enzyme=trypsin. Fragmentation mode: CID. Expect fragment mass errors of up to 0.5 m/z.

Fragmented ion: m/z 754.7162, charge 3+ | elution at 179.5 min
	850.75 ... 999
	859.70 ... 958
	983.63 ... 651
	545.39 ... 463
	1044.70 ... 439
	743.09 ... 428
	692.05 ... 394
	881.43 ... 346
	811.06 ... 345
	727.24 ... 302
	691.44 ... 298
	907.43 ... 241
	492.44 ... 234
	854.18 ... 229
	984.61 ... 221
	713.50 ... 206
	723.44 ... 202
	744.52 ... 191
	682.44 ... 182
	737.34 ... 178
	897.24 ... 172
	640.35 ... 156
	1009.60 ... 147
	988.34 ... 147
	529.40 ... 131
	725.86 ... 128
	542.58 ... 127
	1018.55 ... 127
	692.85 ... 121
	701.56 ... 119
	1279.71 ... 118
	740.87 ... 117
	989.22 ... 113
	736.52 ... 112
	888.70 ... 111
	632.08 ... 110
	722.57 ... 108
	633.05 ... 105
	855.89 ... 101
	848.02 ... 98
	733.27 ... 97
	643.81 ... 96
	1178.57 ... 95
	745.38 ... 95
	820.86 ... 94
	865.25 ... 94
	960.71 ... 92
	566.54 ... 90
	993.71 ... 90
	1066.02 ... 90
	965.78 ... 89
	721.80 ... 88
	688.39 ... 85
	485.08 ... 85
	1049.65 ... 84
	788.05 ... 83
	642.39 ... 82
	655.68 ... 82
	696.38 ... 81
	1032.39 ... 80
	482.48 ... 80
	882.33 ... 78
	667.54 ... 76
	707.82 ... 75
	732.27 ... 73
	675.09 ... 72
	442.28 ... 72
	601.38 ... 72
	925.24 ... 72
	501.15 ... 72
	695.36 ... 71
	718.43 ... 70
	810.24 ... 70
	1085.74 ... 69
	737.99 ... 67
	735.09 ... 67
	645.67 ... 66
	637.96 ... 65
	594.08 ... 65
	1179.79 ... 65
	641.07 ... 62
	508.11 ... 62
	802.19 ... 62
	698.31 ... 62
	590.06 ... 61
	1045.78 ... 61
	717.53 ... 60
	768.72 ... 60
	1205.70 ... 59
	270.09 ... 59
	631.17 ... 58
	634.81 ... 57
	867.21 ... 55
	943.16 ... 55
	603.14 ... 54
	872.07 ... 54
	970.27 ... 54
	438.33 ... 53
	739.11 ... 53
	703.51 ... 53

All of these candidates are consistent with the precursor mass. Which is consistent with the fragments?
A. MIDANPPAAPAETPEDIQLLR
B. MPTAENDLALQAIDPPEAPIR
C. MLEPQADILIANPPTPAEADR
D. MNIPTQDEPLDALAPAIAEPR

A
A count of matched b and y ions gives 18 for A, 8 for B, 4 for C and 3 for D.

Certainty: confident, 99%
Ions assigned: 529.40 = y4 | 983.63 = y8 | 492.44 = y8 2+ | 691.44 = y12 2+ | 727.24 = y13 2+ | 859.70 = y16 2+ | 1009.60 = y19 2+ | 1066.02 = y20 2+ | 545.39 = b5 | 881.43 = b9 | 1049.65 = b11 | 1178.57 = b12 | 590.06 = b12 2+ | 1279.71 = b13 | 640.35 = b13 2+ | 988.34 = b19 2+ | 1044.70 = b20 2+ | 850.75 = y16-H2O 2+ | 744.52 = b15-H2O 2+ | 642.39 = y5 or b6 | 811.06 = y15 2+ or b16 2+ | 882.33 = b9 13C | 984.61 = y8 13C